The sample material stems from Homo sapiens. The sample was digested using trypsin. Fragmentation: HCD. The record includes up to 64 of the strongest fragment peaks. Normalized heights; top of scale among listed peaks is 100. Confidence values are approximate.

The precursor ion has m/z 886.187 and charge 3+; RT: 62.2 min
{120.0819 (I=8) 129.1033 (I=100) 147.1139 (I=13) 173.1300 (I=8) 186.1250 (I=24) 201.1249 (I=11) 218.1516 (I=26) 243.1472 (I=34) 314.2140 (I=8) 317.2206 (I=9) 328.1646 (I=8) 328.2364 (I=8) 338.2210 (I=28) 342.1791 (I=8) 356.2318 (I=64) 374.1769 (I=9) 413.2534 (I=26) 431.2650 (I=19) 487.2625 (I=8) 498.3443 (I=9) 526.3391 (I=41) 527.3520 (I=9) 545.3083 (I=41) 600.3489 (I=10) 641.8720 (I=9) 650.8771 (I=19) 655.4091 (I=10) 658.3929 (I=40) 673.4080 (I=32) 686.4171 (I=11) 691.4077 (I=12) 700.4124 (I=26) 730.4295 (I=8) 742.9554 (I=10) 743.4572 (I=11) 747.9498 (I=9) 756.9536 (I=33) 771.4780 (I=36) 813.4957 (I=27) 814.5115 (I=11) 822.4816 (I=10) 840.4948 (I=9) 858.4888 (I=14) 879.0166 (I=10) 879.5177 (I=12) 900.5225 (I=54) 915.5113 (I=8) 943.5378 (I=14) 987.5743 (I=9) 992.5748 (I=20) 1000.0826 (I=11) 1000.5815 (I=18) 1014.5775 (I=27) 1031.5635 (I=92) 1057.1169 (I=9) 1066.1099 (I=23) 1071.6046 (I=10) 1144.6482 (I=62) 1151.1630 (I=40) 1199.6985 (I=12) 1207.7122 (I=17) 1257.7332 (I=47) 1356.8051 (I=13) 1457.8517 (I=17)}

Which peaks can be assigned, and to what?
120.0819 Imm-F, 129.1033 y1-H2O, 147.1139 y1, 186.1250 internal-GK, 201.1249 y2-NH3, 218.1516 y2, 243.1472 b3, 317.2206 y3, 328.1646 internal-NNV, 328.2364 a4, 338.2210 b4-H2O, 342.1791 internal-INN, 356.2318 b4, 374.1769 internal-IME, 413.2534 b5, 431.2650 y4, 487.2625 internal-LIME, 498.3443 a6, 526.3391 b6, 545.3083 y5, 600.3489 b14²⁺, 641.8720 b15-H2O²⁺, 650.8771 b15²⁺, 658.3929 y6, 673.4080 b7, 691.4077 b16-H2O²⁺, 700.4124 b16²⁺, 730.4295 b8, 747.9498 b17-H2O²⁺, 756.9536 b17²⁺, 771.4780 y7, 813.4957 b18²⁺, 858.4888 b10, 879.0166 b19²⁺, 879.5177 b19²⁺+i, 900.5225 y8, 915.5113 b11, 943.5378 b20²⁺, 992.5748 y20²⁺, 1000.0826 b21²⁺, 1000.5815 b21²⁺+i, 1014.5775 b12, 1031.5635 y9, 1066.1099 y21²⁺, 1071.6046 b13, 1144.6482 y10, 1151.1630 y23²⁺, 1199.6985 b14, 1207.7122 y24²⁺, 1257.7332 y11, 1356.8051 y12, 1457.8517 y13

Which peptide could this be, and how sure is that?
GGKIGLFGGAGVGKTVLIMELINNVAK [99%]

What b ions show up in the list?
b3, b4, b5, b6, b7, b8, b10, b11, b12, b13, b14, b15, b16, b17, b18, b19, b20 and b21.

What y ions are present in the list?
y1, y2, y3, y4, y5, y6, y7, y8, y9, y10, y11, y12, y13, y20, y21, y23 and y24.

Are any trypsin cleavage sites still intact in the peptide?
2, namely after K3 and K14.